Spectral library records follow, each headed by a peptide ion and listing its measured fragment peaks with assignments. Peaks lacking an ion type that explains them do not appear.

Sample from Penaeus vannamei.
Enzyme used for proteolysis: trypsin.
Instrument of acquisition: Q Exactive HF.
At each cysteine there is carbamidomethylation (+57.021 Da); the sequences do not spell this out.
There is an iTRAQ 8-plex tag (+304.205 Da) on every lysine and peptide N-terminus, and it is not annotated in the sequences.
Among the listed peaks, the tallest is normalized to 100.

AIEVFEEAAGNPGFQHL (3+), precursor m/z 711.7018
BEGIN PEAKS
m/z 717.439 ab 100 annotation b4
m/z 618.370 ab 88 annotation b3
m/z 698.362 ab 63 annotation y6
m/z 376.242 ab 37 annotation b1
m/z 269.161 ab 34 annotation y2
m/z 102.055 ab 34 annotation imm. E
m/z 277.118 ab 33 annotation internal-FE
m/z 864.508 ab 32 annotation b5
m/z 993.549 ab 30 annotation b6
m/z 489.328 ab 30 annotation b2
m/z 259.092 ab 25 annotation internal-EE
m/z 406.160 ab 17 annotation internal-FEE
m/z 869.424 ab 16 annotation y8
m/z 430.208 ab 15 annotation internal-PGFQ
m/z 110.072 ab 15 annotation imm. H
m/z 567.264 ab 14 annotation internal-PGFQH
m/z 1122.588 ab 14 annotation b7
m/z 349.685 ab 13 annotation y6^2
m/z 940.463 ab 12 annotation y9
m/z 241.081 ab 10 annotation internal-EE-H2O
m/z 380.195 ab 10 annotation y3-NH3
m/z 601.312 ab 9 annotation y5
m/z 544.285 ab 8 annotation y4
m/z 155.081 ab 8 annotation internal-PG
m/z 249.123 ab 7 annotation internal-FE-CO
m/z 397.218 ab 7 annotation y3
m/z 590.372 ab 6 annotation a3
m/z 1011.503 ab 6 annotation y10
m/z 388.150 ab 5 annotation internal-FEE-H2O
m/z 251.151 ab 4 annotation y2-H2O
m/z 312.119 ab 4 annotation internal-EEA-H2O
m/z 681.334 ab 4 annotation y6-NH3
m/z 243.134 ab 4 annotation internal-IE
m/z 143.082 ab 4 annotation internal-AA
m/z 302.150 ab 4 annotation internal-PGF
m/z 243.109 ab 4 annotation internal-AGN
m/z 812.406 ab 4 annotation y7
m/z 247.144 ab 4 annotation internal-VF
m/z 836.515 ab 4 annotation a5
m/z 132.102 ab 3 annotation y1
m/z 923.453 ab 3 annotation y9-NH3
m/z 229.118 ab 3 annotation internal-EV
m/z 330.129 ab 3 annotation internal-EEA
m/z 101.071 ab 3 annotation imm. Q
END PEAKS
Confidence: high

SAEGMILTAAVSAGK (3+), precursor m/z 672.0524
BEGIN PEAKS
m/z 780.383 ab 100 annotation b5
m/z 508.337 ab 82 annotation y2
m/z 893.468 ab 78 annotation b6
m/z 666.405 ab 68 annotation y4
m/z 579.374 ab 38 annotation y3
m/z 451.312 ab 31 annotation y1
m/z 765.474 ab 28 annotation y5
m/z 649.341 ab 27 annotation b4
m/z 1006.550 ab 24 annotation b7
m/z 305.209 ab 20 annotation cleaved tag
m/z 104.053 ab 15 annotation imm. M
m/z 836.517 ab 13 annotation y6
m/z 1089.590 ab 13 annotation b8-H2O
m/z 592.321 ab 9 annotation b3
m/z 244.129 ab 8 annotation internal-TAA
m/z 907.548 ab 7 annotation y7
m/z 1249.658 ab 7 annotation b10
m/z 392.240 ab 6 annotation b1
m/z 752.385 ab 5 annotation a5
m/z 240.133 ab 4 annotation internal-AVS-H2O
m/z 1178.624 ab 4 annotation b9
m/z 1160.629 ab 4 annotation b9-H2O
m/z 258.146 ab 3 annotation internal-AVS
END PEAKS
Confidence: high

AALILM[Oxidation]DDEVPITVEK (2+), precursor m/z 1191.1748
BEGIN PEAKS
m/z 560.370 ab 100 annotation b3
m/z 673.454 ab 76 annotation b4
m/z 451.315 ab 76 annotation y1
m/z 376.247 ab 73 annotation b1
m/z 990.612 ab 72 annotation y6
m/z 447.285 ab 68 annotation b2
m/z 786.538 ab 39 annotation b5
m/z 580.361 ab 31 annotation y2
m/z 780.477 ab 21 annotation y4
m/z 1391.738 ab 21 annotation b10
m/z 532.374 ab 17 annotation a3
m/z 1327.747 ab 16 annotation b10-CH4SO
m/z 1292.664 ab 16 annotation b9
m/z 679.431 ab 15 annotation y3
m/z 1228.672 ab 13 annotation b9-CH4SO
m/z 294.181 ab 11 annotation internal-PIT-H2O
m/z 419.293 ab 10 annotation a2
m/z 645.457 ab 9 annotation a4
m/z 1163.633 ab 9 annotation b8
m/z 1048.598 ab 8 annotation b7
m/z 211.143 ab 7 annotation internal-PI
m/z 1333.770 ab 7 annotation y9
m/z 1448.769 ab 7 annotation y10
m/z 312.190 ab 7 annotation internal-PIT
m/z 1644.898 ab 7 annotation y12-CH4SO
m/z 933.585 ab 7 annotation b6
m/z 1218.717 ab 6 annotation y8
m/z 869.575 ab 6 annotation b6-CH4SO
m/z 183.149 ab 6 annotation internal-PI-CO
m/z 1531.808 ab 6 annotation y11-CH4SO
m/z 1089.682 ab 5 annotation y7
m/z 326.171 ab 5 annotation internal-EVP
m/z 562.357 ab 5 annotation y2-H2O
m/z 348.252 ab 5 annotation a1
m/z 183.113 ab 5 annotation internal-TV-H2O
m/z 197.128 ab 4 annotation internal-VP
m/z 540.301 ab 4 annotation internal-PITVE
m/z 1708.909 ab 4 annotation y12
m/z 201.123 ab 4 annotation internal-TV
m/z 972.588 ab 4 annotation y6-H2O
END PEAKS
Confidence: high